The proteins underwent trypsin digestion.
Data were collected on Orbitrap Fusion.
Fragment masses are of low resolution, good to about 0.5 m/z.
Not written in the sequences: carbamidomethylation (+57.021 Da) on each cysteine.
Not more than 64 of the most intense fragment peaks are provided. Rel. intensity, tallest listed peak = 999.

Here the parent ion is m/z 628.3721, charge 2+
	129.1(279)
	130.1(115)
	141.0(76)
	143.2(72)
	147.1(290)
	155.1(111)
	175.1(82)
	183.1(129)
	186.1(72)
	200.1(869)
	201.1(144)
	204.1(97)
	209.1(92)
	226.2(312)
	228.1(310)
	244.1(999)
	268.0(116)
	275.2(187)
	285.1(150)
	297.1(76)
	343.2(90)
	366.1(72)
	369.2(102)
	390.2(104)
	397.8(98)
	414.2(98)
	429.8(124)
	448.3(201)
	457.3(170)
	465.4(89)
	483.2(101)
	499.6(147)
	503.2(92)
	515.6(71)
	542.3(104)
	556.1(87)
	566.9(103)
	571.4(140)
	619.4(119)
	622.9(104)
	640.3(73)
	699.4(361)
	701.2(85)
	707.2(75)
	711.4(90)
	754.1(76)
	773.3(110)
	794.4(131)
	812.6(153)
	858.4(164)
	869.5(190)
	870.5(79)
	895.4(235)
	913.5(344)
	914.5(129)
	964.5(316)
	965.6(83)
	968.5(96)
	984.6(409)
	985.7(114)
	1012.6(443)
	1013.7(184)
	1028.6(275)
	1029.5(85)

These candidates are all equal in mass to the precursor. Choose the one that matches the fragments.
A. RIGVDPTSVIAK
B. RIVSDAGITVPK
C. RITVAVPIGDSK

The answer is RIVSDAGITVPK, option B.

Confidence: 99%
Ions assigned: 147.1 [y1 +K]; 244.1 [y2 +P]; 343.2 [y3 +V]; 369.2 [b3 +RIV]; 571.4 [b5 +SD]; 699.4 [b7 +AG]; 812.6 [b8 +I]; 913.5 [b9 +T]; 1012.6 [b10 +V]; 226.2 [y2-H2O]; 869.5 [y9-H2O]; 794.4 [b8-H2O]; 895.4 [b9-H2O]; 129.1 [a1 or y1-H2O]; 619.4 [parent-H2O++]; 914.5 [b9 13C]; 1013.7 [b10 13C]